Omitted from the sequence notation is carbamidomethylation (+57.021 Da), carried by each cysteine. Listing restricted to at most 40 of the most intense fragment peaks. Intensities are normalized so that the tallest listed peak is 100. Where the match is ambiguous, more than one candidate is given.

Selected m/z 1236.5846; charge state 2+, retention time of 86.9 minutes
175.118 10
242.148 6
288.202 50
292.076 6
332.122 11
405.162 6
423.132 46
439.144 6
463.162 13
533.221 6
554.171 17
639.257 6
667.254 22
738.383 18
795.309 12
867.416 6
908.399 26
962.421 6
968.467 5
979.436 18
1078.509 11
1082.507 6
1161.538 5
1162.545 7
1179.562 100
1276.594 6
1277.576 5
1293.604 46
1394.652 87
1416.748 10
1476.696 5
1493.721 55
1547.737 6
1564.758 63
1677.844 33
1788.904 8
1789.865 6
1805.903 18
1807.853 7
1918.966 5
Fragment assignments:
- 175.118: y1 +R
- 288.202: y2 +L
- 738.383: y6
- 867.416: y7 +E
- 968.467: y8 +T
- 1082.507: y9 +N
- 1394.652: y12 +TNP
- 1493.721: y13 +V
- 1564.758: y14 +A
- 1677.844: y15 +L
- 1805.903: y16 +Q
- 1918.966: y17 +L
- 423.132: b3 +DFC
- 554.171: b4 +M
- 667.254: b5 +L
- 795.309: b6 +Q
- 908.399: b7 +L
- 979.436: b8 +A
- 1078.509: b9 +V
- 1179.562: b10 +T
- 1293.604: b11 +N
- 1476.696: y13-17
- 1547.737: y14-17
- 962.421: b8-17
- 1161.538: b10-18
- 639.257: a5
- 242.148: LQ internal
- 292.076: CM internal
- 405.162: CML internal
- 439.144: FCM internal
- 533.221: CMLQ internal
- 1162.545: b10-18 M+1
Likeliest peptide: DFCMLQLAVTNPNTESFTDLR, very strong
Formula: C106H166N28O36S2; Calculated mass: 2471.1461 Da; Bonds covered: 15 of 20; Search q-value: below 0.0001; Protein: Uncharacterized protein (100115831, A0A7M7H1W5); Protein positions: 97-117; Neutral mass: 2471.155 Da; Residues whose order the peaks leave open: D1-C3, S16-D19

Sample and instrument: The sample comes from Nasonia vitripennis. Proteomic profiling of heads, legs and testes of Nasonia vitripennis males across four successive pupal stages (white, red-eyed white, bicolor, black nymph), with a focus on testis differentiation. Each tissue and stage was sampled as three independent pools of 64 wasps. The protease here was trypsin. Spectra from Q Exactive HF.